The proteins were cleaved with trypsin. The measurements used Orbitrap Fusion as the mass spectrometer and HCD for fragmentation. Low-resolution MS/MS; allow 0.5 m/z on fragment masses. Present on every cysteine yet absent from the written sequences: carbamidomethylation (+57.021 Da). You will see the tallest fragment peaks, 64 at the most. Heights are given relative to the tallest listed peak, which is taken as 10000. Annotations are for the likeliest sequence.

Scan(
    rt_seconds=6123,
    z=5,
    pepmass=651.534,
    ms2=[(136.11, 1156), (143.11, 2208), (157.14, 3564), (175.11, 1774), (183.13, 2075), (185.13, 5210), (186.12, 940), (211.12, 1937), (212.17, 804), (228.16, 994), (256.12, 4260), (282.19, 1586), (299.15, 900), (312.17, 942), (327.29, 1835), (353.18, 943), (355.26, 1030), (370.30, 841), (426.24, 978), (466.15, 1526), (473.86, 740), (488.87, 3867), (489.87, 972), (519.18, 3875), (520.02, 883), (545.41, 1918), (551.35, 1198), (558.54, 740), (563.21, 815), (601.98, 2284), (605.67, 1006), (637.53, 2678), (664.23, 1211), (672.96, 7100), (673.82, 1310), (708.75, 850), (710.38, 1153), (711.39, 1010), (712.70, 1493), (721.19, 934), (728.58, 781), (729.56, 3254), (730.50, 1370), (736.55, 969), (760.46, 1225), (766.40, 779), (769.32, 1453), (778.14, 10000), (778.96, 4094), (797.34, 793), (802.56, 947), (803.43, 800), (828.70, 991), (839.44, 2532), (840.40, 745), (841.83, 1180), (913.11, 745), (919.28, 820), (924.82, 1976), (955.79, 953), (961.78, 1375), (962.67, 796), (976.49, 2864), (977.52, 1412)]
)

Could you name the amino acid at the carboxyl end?
R, arginine.

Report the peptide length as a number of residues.
28 residues.

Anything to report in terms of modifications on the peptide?
Modifications to report: none.

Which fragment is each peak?
175.11 = y1, 312.17 = y2, 426.24 = y3, 563.21 = y4, 282.19 = y4^2+, 710.38 = y5, 839.44 = y6, 976.49 = y7, 488.87 = y7^2+, 601.98 = y9^2+, 637.53 = y10^2+, 672.96 = y11^2+, 729.56 = y12^2+, 778.14 = y13^2+, 828.70 = y14^2+, 766.40 = y19^3+, 185.13 = b2, 256.12 = b3, 355.26 = b4, 955.79 = b17^2+, 228.16 = a3, 327.29 = a4, 157.14 = a2 or y1-H2O, 136.11 = immonium Y, 840.40 = y6 13C, 977.52 = y7 13C

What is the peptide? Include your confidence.
* LAAVQALYQHDMEQTPLAALLHEFHNHR [confident, 99%]

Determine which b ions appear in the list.
b2, b3, b4 and b17.